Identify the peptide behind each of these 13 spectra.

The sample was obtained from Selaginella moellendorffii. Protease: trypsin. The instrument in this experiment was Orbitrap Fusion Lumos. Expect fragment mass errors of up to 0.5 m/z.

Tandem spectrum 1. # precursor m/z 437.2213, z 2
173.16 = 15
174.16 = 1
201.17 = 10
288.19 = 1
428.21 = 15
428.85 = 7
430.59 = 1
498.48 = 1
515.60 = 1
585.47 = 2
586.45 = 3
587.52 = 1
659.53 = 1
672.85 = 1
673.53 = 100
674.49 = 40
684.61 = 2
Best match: SISFYEK
Confidence: 85%
Also possible: anything else (15%)
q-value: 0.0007
Ion assignments: 586.45 (y4+); 673.53 (y5+); 201.17 (b2+); 173.16 (a2+); 428.21 (parent-H2O++); 587.52 (y4+ M+1); 674.49 (y5+ M+1)

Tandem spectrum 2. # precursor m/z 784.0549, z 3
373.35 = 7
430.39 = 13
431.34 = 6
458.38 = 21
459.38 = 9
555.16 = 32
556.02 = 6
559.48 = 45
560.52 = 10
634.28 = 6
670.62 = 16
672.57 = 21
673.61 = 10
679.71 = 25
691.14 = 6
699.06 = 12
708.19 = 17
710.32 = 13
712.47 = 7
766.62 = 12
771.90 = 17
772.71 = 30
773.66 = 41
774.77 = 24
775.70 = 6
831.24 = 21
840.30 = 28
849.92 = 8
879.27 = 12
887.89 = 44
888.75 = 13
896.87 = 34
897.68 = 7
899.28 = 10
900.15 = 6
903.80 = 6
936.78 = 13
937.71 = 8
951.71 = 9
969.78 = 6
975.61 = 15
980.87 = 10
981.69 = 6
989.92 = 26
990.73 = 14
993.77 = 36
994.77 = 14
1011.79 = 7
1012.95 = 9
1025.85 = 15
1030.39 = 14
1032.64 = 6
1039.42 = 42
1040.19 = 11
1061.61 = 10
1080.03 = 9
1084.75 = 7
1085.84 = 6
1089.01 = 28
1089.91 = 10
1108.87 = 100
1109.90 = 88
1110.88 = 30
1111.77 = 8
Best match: DNATFVHLADSGEGYTLWVVR
Confidence: 99%
Also possible: n/a
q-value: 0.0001 | From protein: FAD-binding domain-containing protein (SELMODRAFT_445903, D8SM72)
Ion assignments: 373.35 (y3+); 559.48 (y4+); 672.57 (y5+); 773.66 (y6+); 936.78 (y7+); 993.77 (y8+); 634.28 (y11++); 1025.85 (y18++); 969.78 (b9+); 1084.75 (b10+); 679.71 (b13++); 840.30 (b16++); 896.87 (b17++); 989.92 (b18++); 1039.42 (b19++); 1089.01 (b20++); 670.62 (b13-H2O++); 699.06 (b14-H2O++); 831.24 (b16-H2O++); 708.19 (b14++ or y19+++); 560.52 (y4+ M+1); 673.61 (y5+ M+1); 774.77 (y6+ M+1); 937.71 (y7+ M+1); 994.77 (y8+ M+1); 1085.84 (b10+ M+1)

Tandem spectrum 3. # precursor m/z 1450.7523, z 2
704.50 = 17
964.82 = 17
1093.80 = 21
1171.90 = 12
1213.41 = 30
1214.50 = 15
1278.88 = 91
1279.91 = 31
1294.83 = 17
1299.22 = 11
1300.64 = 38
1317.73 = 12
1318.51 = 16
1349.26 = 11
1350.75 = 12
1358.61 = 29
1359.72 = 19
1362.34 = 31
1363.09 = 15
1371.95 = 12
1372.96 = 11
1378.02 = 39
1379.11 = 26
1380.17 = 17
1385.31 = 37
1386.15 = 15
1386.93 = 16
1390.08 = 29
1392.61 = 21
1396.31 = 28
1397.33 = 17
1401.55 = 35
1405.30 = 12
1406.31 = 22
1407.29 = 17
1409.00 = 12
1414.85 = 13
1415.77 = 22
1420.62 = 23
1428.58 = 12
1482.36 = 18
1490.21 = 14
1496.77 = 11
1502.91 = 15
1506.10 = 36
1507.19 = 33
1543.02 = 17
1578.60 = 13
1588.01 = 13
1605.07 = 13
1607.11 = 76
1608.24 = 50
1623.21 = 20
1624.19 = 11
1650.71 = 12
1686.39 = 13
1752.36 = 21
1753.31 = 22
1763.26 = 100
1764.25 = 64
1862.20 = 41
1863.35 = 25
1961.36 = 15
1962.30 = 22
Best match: ALSENGPTVAVVGVTGAVGQEFLSVLDDR
Confidence: 90%
Also possible: n/a
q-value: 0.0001
Ion assignments: 704.50 (y6+); 964.82 (y8+); 1093.80 (y9+); 1278.88 (y11+); 1378.02 (y12+); 1506.10 (y14+); 1607.11 (y15+); 1763.26 (y17+); 1862.20 (y18+); 1961.36 (y19+); 1294.83 (b14+); 1623.21 (b18+); 1605.07 (b18-H2O+); 1279.91 (y11+ M+1); 1379.11 (y12+ M+1); 1507.19 (y14+ M+1); 1608.24 (y15+ M+1); 1624.19 (b18+ M+1); 1764.25 (y17+ M+1); 1863.35 (y18+ M+1); 1962.30 (y19+ M+1)

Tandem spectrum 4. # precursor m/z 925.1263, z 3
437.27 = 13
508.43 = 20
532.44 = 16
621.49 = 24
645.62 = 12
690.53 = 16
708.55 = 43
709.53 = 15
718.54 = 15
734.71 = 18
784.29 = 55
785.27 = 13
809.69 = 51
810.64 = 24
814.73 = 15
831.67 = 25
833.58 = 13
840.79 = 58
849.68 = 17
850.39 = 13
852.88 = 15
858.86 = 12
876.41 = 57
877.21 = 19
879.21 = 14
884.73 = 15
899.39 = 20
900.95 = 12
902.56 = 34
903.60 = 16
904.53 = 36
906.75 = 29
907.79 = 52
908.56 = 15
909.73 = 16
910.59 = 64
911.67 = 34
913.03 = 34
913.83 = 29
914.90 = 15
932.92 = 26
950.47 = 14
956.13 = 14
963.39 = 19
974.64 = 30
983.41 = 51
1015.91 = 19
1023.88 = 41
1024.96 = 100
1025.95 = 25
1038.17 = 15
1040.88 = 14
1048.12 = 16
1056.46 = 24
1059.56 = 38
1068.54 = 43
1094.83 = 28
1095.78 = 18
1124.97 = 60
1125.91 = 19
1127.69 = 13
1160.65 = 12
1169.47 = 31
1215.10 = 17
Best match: ETGFDISVASEIM(+15.99)AVLALTTSLADM(+15.99)R
Confidence: 90%
Also possible: n/a
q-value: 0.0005
Ion assignments: 437.27 (y3+); 508.43 (y4+); 621.49 (y5+); 708.55 (y6+); 809.69 (y7+); 910.59 (y8+); 1023.88 (y9+); 1094.83 (y10+); 963.39 (y18++); 1056.46 (y20++); 849.68 (b8+); 734.71 (b14++); 784.29 (b15++); 840.79 (b16++); 876.41 (b17++); 932.92 (b18++); 983.41 (b19++); 1169.47 (b23++); 532.44 (b5-H2O+); 1024.96 (b20-H2O++); 1124.97 (b22-H2O++); 831.67 (b8-H2O+ or b16-H2O++); 709.53 (y6+ M+1); 810.64 (y7+ M+1); 911.67 (y8+ M+1); 1095.78 (y10+ M+1)

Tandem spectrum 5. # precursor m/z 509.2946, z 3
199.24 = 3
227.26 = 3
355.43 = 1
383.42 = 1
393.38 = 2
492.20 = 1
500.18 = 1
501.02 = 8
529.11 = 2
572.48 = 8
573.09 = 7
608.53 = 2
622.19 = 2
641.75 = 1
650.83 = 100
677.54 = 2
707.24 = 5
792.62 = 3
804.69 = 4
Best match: IIGVSVDSNGKPALR
Confidence: 90%
Also possible: n/a
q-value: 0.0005 | From protein: Glycine cleavage system P protein (SELMODRAFT_153563, D8S913)
Ion assignments: 572.48 (y11++); 622.19 (y12++); 650.83 (y13++); 707.24 (y14++); 227.26 (b2+); 383.42 (b4+); 199.24 (a2+)

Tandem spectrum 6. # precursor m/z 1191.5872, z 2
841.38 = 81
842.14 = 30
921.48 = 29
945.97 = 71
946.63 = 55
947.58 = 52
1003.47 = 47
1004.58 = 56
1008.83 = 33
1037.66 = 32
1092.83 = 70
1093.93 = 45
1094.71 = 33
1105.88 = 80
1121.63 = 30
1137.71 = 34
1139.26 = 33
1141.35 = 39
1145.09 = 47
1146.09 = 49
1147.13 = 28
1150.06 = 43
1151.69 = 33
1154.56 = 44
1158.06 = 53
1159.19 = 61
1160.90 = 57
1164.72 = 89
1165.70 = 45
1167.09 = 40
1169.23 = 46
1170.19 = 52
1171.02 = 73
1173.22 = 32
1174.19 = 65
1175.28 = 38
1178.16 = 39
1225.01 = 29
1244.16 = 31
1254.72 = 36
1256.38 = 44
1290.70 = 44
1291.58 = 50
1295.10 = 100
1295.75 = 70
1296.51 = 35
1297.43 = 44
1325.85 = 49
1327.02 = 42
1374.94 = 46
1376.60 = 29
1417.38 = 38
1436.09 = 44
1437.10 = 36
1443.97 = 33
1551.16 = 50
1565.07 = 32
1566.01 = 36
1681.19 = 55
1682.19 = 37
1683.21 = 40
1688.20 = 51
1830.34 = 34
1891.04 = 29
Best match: TAHGWAAHDGSGILSPYEFPLR
Confidence: 99%
Also possible: n/a
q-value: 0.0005
Ion assignments: 921.48 (y7+); 1121.63 (y9+); 1436.09 (y13+); 1551.16 (y14+); 1688.20 (y15+); 1830.34 (y17+); 1105.88 (y20++); 1141.35 (y21++); 1004.58 (b10+); 1374.94 (b14+); 1008.83 (y8+ or y18++); 1437.10 (y13+ M+1)

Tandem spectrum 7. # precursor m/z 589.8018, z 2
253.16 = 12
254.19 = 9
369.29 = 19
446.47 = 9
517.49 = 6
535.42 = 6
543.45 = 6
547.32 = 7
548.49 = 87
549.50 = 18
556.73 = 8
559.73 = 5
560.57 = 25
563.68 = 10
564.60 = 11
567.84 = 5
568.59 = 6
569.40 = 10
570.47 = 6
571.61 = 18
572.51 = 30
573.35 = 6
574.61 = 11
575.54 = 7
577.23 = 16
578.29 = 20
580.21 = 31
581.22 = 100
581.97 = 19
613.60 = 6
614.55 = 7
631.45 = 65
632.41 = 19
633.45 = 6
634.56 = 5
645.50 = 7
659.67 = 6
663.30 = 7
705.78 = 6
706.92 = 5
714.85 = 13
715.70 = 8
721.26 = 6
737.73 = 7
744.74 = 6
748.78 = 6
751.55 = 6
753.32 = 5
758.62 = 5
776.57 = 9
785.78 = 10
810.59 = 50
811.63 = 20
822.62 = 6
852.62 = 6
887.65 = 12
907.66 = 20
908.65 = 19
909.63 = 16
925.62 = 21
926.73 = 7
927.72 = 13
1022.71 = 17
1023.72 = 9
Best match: RPDFDLYPR
Confidence: 99%
Also possible: n/a
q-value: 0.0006
Ion assignments: 548.49 (y4+); 810.59 (y6+); 925.62 (y7+); 1022.71 (y8+); 369.29 (b3+); 631.45 (b5+); 907.66 (b7+); 645.50 (y5-H2O+); 614.55 (b5-NH3+); 581.22 (parent-H2O++); 549.50 (y4+ M+1); 632.41 (b5+ M+1); 811.63 (y6+ M+1); 926.73 (y7+ M+1); 1023.72 (y8+ M+1)

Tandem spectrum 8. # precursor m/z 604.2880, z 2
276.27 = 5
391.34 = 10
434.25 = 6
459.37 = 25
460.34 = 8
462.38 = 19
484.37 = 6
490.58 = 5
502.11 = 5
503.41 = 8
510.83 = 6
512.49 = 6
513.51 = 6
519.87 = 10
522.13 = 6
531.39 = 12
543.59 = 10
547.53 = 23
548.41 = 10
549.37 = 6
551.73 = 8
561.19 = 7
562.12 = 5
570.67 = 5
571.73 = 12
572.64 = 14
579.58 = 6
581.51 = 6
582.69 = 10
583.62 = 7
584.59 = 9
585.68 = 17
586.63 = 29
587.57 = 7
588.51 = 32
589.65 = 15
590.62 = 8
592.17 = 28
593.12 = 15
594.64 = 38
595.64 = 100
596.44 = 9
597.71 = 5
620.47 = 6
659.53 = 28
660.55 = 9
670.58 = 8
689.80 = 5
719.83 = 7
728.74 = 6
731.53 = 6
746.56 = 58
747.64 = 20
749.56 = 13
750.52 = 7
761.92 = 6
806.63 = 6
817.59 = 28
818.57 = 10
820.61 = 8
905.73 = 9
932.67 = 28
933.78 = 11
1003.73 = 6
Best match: FGADASAEGVQR
Confidence: 99%
Also possible: n/a
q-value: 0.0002
Ion assignments: 459.37 (y4+); 588.51 (y5+); 659.53 (y6+); 746.56 (y7+); 817.59 (y8+); 932.67 (y9+); 1003.73 (y10+); 276.27 (b3+); 391.34 (b4+); 462.38 (b5+); 549.37 (b6+); 620.47 (b7+); 749.56 (b8+); 806.63 (b9+); 531.39 (b6-H2O+); 731.53 (b8-H2O+); 595.64 (parent-H2O++); 460.34 (y4+ M+1); 589.65 (y5+ M+1); 660.55 (y6+ M+1); 747.64 (y7+ M+1); 750.52 (b8+ M+1); 818.57 (y8+ M+1); 933.78 (y9+ M+1)

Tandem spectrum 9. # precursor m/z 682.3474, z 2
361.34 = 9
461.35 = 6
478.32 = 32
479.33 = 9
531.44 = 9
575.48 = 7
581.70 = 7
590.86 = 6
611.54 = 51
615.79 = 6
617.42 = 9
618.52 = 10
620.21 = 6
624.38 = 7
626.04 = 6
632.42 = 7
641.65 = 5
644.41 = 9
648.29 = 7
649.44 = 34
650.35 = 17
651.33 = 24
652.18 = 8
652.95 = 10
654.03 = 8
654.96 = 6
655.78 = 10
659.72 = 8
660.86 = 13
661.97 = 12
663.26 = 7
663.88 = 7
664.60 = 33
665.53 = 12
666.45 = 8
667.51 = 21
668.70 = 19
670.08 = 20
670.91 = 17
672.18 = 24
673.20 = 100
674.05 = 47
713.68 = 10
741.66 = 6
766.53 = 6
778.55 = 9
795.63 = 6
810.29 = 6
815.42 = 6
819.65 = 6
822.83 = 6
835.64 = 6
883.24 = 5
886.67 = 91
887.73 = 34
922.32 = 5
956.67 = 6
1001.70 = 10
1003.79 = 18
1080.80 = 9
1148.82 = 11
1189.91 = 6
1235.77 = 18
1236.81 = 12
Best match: KSFDPITVDADR
Confidence: 99%
Also possible: n/a
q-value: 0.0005
Ion assignments: 361.34 (y3+); 886.67 (y8+); 1001.70 (y9+); 1148.82 (y10+); 1235.77 (y11+); 618.52 (y11++); 478.32 (b4+); 1003.79 (b9+); 1189.91 (b11+); 461.35 (b4-NH3+); 673.20 (parent-H2O++); 479.33 (b4+ M+1); 887.73 (y8+ M+1); 1236.81 (y11+ M+1)

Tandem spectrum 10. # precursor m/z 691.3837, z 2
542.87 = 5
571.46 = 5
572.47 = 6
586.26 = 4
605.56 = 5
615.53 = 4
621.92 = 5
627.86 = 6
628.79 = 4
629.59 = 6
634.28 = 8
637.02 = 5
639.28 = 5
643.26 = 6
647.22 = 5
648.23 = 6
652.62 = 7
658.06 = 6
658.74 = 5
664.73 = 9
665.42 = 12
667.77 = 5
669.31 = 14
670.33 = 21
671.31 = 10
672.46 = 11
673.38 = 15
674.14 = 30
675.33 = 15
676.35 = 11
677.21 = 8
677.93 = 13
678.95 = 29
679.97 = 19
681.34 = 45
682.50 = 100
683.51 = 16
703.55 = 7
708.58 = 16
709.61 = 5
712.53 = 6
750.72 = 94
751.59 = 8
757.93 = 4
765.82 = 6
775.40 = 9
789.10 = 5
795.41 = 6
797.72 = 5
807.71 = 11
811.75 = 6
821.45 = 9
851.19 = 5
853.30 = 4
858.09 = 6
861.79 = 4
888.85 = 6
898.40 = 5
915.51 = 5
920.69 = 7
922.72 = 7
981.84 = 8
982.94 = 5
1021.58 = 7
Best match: KGFELVHGLPER
Confidence: 90%
Also possible: n/a
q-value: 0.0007
Ion assignments: 571.46 (y5+); 708.58 (y6+); 807.71 (y7+); 920.69 (y8+); 811.75 (b7+); 981.84 (b9+); 682.50 (parent-H2O++); 709.61 (y6+ M+1); 982.94 (b9+ M+1)

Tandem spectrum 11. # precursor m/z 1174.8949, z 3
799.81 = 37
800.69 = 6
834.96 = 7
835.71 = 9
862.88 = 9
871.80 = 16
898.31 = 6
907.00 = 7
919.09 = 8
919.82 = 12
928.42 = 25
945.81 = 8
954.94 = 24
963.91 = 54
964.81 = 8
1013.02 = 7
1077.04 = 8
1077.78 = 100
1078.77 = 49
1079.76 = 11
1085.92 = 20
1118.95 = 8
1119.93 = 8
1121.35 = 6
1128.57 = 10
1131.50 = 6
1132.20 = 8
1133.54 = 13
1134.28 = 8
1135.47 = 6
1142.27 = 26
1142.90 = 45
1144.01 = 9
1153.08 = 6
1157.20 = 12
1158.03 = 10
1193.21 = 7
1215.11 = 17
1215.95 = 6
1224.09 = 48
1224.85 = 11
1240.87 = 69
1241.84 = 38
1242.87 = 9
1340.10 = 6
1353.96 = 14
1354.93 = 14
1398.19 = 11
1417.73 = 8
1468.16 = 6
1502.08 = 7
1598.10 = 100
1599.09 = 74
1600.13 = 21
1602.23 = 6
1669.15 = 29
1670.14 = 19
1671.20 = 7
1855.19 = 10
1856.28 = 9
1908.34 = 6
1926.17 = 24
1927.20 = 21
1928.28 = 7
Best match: ETGWDTPIHVDAASGGFIAPFLYPDLEWDFR
Confidence: 90%
Also possible: n/a
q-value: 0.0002 | From protein: Glutamate decarboxylase (SELMODRAFT_444651, D8SBV2)
Ion assignments: 1077.78 (y8+); 1240.87 (y9+); 1353.96 (y10+); 1598.10 (y12+); 799.81 (y12++); 1669.15 (y13+); 1468.16 (y26++); 1132.20 (y30+++); 871.80 (b17++); 1855.19 (b18+); 928.42 (b18++); 1926.17 (b19+); 963.91 (b19++); 1085.92 (b21++); 1142.27 (b22++); 862.88 (b17-H2O++); 954.94 (b19-H2O++); 1133.54 (b22-H2O++); 1078.77 (y8+ M+1); 1241.84 (y9+ M+1); 1354.93 (y10+ M+1); 1599.09 (y12+ M+1); 1670.14 (y13+ M+1); 1856.28 (b18+ M+1); 1927.20 (b19+ M+1)

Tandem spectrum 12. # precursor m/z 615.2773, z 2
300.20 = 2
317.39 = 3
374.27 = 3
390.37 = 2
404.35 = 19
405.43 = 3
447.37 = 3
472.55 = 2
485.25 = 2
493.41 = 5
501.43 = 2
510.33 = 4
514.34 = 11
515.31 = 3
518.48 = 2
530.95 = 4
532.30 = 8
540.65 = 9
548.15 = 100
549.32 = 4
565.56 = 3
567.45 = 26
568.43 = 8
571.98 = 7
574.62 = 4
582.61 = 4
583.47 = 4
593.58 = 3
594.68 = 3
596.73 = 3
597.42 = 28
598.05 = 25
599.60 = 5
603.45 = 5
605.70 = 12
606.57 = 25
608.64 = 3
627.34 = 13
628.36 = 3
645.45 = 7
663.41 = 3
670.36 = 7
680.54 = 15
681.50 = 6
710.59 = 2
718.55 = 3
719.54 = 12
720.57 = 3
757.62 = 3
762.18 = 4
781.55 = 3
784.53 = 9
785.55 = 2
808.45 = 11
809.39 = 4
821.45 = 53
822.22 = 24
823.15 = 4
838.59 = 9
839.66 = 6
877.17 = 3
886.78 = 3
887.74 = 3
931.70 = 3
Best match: EDM(+15.99)GTLYSAAR
Confidence: 99%
Also possible: n/a
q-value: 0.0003
Ion assignments: 317.39 (y3+); 404.35 (y4+); 567.45 (y5+); 680.54 (y6+); 781.55 (y7+); 838.59 (y8+); 821.45 (y8-NH3+); 374.27 (b3-H2O+); 532.30 (b5-H2O+); 645.45 (b6-H2O+); 808.45 (b7-H2O+); 606.57 (parent-H2O++); 405.43 (y4+ M+1); 568.43 (y5+ M+1); 681.50 (y6+ M+1); 809.39 (b7-H2O+ M+1)

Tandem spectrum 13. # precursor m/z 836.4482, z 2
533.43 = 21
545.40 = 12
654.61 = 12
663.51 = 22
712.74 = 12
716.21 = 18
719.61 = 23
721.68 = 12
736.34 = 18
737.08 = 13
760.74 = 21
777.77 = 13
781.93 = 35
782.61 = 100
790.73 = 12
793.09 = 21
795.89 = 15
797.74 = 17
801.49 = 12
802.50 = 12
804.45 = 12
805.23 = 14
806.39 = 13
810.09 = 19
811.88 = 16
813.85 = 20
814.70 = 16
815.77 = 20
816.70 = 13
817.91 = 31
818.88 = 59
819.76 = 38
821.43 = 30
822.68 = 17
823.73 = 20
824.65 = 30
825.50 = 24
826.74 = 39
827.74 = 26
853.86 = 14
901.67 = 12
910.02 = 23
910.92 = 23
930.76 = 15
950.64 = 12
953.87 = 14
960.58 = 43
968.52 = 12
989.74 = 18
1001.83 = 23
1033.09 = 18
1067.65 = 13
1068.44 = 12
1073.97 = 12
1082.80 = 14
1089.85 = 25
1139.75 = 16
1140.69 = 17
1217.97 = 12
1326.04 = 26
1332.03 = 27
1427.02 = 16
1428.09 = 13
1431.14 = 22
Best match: IQVNQELQSVDLTGK
Confidence: 99%
Also possible: n/a
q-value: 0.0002
Ion assignments: 533.43 (y5+); 719.61 (y7+); 960.58 (y9+); 1089.85 (y10+); 1217.97 (y11+); 1332.03 (y12+); 716.21 (y13++); 712.74 (b6+); 953.87 (b8+); 1139.75 (b10+)